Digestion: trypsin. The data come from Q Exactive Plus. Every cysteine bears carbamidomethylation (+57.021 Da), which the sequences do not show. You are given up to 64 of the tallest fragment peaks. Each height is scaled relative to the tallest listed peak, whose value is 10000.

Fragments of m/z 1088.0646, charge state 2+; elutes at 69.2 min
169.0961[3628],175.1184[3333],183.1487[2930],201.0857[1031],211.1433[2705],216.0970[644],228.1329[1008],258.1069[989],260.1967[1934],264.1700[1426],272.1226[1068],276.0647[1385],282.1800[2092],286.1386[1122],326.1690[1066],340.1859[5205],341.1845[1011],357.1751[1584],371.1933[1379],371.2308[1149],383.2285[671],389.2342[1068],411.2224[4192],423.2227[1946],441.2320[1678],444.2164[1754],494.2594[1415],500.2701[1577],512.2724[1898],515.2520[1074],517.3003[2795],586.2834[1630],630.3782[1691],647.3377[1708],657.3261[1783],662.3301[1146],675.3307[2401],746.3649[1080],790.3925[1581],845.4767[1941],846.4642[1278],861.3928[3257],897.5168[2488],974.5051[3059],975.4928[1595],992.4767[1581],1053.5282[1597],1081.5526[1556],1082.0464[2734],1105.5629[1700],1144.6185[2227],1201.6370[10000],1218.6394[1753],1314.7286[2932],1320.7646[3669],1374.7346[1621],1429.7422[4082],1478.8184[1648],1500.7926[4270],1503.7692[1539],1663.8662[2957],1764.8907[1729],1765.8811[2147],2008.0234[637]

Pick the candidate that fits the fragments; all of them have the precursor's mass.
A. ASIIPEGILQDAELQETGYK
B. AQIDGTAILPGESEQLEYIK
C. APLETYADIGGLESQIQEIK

Option C: APLETYADIGGLESQIQEIK. Matched b and y ions: 0 for A, 3 for B and 20 for C.

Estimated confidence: confident
Fragment assignments: 1201.6370 [y11]; 340.1859 [int(PLE)]; 1500.7926 [y14]; 411.2224 [b4]; 1429.7422 [y13]; 169.0961 [b2]; 861.3928 [b8]; 974.5051 [y8]; 1663.8662 [y15]; 1314.7286 [y12]; 183.1487 [int(PL-CO)]; 517.3003 [y4]; 211.1433 [int(PL)]; 675.3307 [b6]; 1144.6185 [y10]; 1765.8811 [y16 M+1]; 282.1800 [b3]; 845.4767 [y7]; 260.1967 [y2]; 512.2724 [b5]; 657.3261 [b6-H2O]; 1764.8907 [y16]; 647.3377 [a6]; 630.3782 [y5]; 441.2320 [int(PLET)]; 500.2701 [y4-NH3]; 264.1700 [b3-H2O]; 494.2594 [b5-H2O]; 371.1933 [int(IQE)]; 371.2308 [y3-H2O]; 746.3649 [b7]; 389.2342 [y3]; 228.1329 [int(IGG)]; 258.1069 [int(QE)]; 383.2285 [a4]; 216.0970 [int(SQ)]
Probable second peptide in the scan: GVEAIDLGTPINVPVGTPTLGR/2 at m/z 1088.60, with 175.1184 [y1]; 286.1386 [b3]; 357.1751 [b4]; 897.5168 [y9]; 1320.7646 [y13]; 1478.8184 [y15]